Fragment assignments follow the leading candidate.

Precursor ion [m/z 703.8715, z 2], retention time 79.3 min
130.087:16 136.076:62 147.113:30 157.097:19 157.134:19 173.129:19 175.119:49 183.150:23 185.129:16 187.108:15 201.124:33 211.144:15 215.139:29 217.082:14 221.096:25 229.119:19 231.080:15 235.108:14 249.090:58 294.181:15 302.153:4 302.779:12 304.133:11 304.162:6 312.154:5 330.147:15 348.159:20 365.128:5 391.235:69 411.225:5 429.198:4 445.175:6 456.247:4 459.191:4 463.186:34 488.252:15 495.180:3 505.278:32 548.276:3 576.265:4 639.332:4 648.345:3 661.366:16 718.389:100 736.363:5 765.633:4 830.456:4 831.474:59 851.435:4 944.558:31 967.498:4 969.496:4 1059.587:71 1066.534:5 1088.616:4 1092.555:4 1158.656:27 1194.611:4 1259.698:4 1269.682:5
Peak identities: 130.087 y1-NH3; 147.113 y1; 157.097 GV internal; 173.129 TV-CO internal; 201.124 TV internal; 221.096 a2; 229.119 DL internal; 231.080 b2-H2O; 249.090 b2; 294.181 y2; 330.147 b3-H2O; 348.159 b3; 391.235 y3; 445.175 b4-H2O; 463.186 b4; 488.252 y4-NH3; 505.278 y4; 548.276 a5; 576.265 b5; 661.366 y6; 718.389 y7; 831.474 y8; 944.558 y9; 1059.587 y10; 1158.656 y11; 1259.698 y12
Likeliest peptide: M(ox)TVDLLGGVNPFK
Conf.: confident, 99%
Modifications: oxidation on M1 | Chemical formula: C63H103N15O19S | Calculated mass: 1405.7275 Da | Explained intensity: 67% | Bonds covered: 11 of 12 | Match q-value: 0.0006

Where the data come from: Digestion of the proteins employed trypsin. What were the spectra measured on? Q Exactive.